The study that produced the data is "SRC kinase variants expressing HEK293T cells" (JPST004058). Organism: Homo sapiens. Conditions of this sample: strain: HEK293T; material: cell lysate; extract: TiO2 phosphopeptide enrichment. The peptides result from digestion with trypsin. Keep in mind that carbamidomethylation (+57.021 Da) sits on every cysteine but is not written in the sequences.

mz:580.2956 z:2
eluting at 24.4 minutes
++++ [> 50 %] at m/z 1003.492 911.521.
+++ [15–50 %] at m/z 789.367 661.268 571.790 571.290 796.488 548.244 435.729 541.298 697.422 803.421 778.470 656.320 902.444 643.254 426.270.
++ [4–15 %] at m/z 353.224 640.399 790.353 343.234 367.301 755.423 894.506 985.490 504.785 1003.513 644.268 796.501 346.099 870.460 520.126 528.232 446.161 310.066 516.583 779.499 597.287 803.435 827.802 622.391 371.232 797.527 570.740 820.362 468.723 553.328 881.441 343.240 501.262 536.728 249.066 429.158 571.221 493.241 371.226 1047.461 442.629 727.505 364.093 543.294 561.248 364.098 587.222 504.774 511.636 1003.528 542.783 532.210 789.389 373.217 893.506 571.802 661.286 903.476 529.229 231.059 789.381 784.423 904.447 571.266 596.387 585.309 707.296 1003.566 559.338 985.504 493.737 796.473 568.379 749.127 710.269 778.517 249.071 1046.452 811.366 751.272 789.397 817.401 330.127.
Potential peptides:
- GVTIKPTVDDD - 99%
Molecular formula: C49H82N12O20 | Theoretical neutral mass: 1158.5768 Da | Mass error: -0.2 ppm | Matched intensity: 44% | Bond coverage: 7 of 10 | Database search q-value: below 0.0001 | Measured neutral mass: 1158.577 Da | Stretches of unproven order: G1-V2, P6-T7
Assigned peaks: y9+ at 1003.492, b9+ at 911.521, y7+ at 789.367, y6+ at 661.268, precursor-NH3++ at 571.790, precursor-H2O++ at 571.290, b8+ at 796.488, b7+ at 697.422, b8-H2O+ at 778.470, y8+ at 902.444, y6-H2O+ at 643.254, internal KPTV at 426.270, b4-H2O+ at 353.224, a4+ at 343.234, b9-NH3+ at 894.506, y9-H2O+ at 985.490, internal PTVDD at 528.232, y9-H2O++ at 493.241, b4+ at 371.226, y3+ at 364.098, b10-H2O++ at 504.774, y10-H2O++ at 542.783, b9-H2O+ at 893.506, y2-H2O+ at 231.059, y9-NH3++ at 493.737, y2+ at 249.071, internal VDD at 330.127